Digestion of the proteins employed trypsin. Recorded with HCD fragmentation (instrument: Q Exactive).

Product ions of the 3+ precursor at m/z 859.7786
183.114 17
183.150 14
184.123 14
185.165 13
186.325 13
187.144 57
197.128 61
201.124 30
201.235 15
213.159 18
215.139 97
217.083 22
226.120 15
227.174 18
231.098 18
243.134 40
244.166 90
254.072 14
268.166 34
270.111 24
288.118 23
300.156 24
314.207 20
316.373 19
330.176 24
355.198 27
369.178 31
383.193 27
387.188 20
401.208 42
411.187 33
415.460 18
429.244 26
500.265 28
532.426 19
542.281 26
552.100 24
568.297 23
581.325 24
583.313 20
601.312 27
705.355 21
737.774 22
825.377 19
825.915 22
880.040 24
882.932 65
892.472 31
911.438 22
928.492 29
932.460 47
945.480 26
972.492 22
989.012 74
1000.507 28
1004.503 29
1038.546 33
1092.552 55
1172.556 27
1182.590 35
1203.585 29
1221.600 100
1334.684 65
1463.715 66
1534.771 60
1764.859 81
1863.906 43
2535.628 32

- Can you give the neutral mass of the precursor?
  In daltons, 2576.314, from (m/z − 1.00728) × 3.

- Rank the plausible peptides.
  LTADTVLVTEAEIEEAYEKVEPK (prob. 99%)

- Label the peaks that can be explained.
  183.114: TV-H2O internal
185.165: VL-CO internal
187.144: a2
197.128: b2-H2O
201.124: TV internal
213.159: VL internal
215.139: b2
217.083: DT internal
231.098: TE internal
243.134: EI internal
244.166: y2
268.166: b3-H2O
270.111: TAD-H2O internal
288.118: TAD internal
314.207: TVL internal
355.198: y3-H2O
383.193: b4-H2O
387.188: ADTV internal
401.208: b4
583.313: b6-H2O
601.312: b6
882.932: y15++
892.472: y7
932.460: y16++
989.012: y17++
1038.546: y18++
1092.552: y9
1203.585: y10-H2O
1221.600: y10
1334.684: y11
1463.715: y12
1534.771: y13
1764.859: y15
1863.906: y16